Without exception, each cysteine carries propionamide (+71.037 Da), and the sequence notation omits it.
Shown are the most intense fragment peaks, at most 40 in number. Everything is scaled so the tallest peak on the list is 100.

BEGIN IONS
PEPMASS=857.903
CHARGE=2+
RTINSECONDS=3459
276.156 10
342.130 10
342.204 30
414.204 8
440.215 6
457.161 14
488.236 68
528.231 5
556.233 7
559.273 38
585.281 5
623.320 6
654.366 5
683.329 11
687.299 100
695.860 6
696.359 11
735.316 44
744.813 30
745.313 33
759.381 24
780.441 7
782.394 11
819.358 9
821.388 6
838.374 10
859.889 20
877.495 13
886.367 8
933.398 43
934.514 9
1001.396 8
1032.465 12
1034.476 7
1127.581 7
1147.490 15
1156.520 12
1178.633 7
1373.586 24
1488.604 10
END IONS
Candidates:
1. LLDPEDVNMEAPDEK: 99%
Mods: none; Calculated mass: 1713.7767 Da; Explained intensity: 66%; Backbone bonds with an ion: 9 of 14; Protein match: Spectrin beta chain, non-erythrocytic 4 (SPTBN4, Q9H254); Protein positions: 257-271; Protein's organism: Homo sapiens; Neutral mass: 1713.791 Da
Peak assignments:
  687.30 y12++
  488.24 y4
  933.40 y8
  559.27 y5
  745.31 y13++ isotope
  744.81 y13++
  342.20 b3
  1373.59 y12
  1147.49 y10
  1032.47 y9
  1156.52 b10
  782.39 b7
  683.33 b6
  1488.60 y13
  276.16 y2
  342.13 internal-DPE
  819.36 y7

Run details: The sample was obtained from Homo sapiens. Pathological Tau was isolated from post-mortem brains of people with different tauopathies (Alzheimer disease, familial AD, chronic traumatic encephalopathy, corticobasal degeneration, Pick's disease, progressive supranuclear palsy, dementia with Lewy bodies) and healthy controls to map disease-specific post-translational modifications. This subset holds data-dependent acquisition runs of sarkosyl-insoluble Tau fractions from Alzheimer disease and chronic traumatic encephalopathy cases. The sample: material: cerebral cortex; clinical group: chronic traumatic encephalopathy; extract: sarkosyl-insoluble fraction. Cleavage enzyme: trypsin. The experiment used timsTOF Pro as its mass spectrometer.